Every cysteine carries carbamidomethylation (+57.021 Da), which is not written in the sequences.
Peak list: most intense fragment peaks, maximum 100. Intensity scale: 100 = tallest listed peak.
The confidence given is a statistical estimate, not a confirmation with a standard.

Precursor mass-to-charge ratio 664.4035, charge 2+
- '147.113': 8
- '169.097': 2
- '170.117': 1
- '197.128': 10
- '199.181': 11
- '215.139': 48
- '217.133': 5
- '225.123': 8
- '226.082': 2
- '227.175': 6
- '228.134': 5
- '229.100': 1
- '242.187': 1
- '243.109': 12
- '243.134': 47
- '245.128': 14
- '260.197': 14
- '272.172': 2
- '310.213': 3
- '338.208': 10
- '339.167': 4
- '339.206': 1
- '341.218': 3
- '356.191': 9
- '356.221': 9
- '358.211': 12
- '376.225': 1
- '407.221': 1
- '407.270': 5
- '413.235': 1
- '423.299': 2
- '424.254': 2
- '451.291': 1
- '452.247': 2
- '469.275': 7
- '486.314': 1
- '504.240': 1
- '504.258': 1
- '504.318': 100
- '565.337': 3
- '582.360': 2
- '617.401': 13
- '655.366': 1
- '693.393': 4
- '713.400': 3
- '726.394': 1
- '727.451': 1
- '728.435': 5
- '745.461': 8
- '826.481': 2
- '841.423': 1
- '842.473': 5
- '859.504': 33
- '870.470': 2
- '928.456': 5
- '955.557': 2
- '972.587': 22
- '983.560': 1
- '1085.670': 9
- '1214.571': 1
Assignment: ELLLNQIPFLK
Probability correct: 99%
Elemental formula: C64H106N14O16; Mass error: +1.0 ppm; Bond coverage: 9 of 10; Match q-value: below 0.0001; Taxon: Bdellovibrio bacteriovorus; Neutral mass: 1326.792 Da; Order not shown by the fragments: E1-L2
Peak annotations:
* 147.11 = y1
* 199.18 = internal LL-CO
* 215.14 = a2
* 217.13 = internal PF-CO
* 225.12 = b2-H2O
* 227.18 = internal LL
* 228.13 = internal LN
* 242.19 = y2-H2O
* 243.11 = internal NQ
* 243.13 = b2
* 245.13 = internal PF
* 260.20 = y2
* 338.21 = b3-H2O
* 341.22 = internal LLN
* 356.19 = internal LNQ
* 356.22 = b3
* 358.21 = internal IPF
* 407.27 = y3
* 451.29 = b4-H2O
* 469.28 = internal LLNQ
* 504.32 = y4
* 565.34 = b5-H2O
* 617.40 = y5
* 693.39 = b6-H2O
* 728.44 = y6-NH3
* 745.46 = y6
* 842.47 = y7-NH3
* 859.50 = y7
* 955.56 = y8-NH3
* 972.59 = y8
* 1085.67 = y9

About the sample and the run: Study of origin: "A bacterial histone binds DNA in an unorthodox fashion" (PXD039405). The sample: organism: Bdellovibrio bacteriovorus; material: cells; extract: whole cell extract; method: Q Exactive, HCD, 120 min gradient. Proteins were proteolysed with trypsin. Fragmentation: HCD.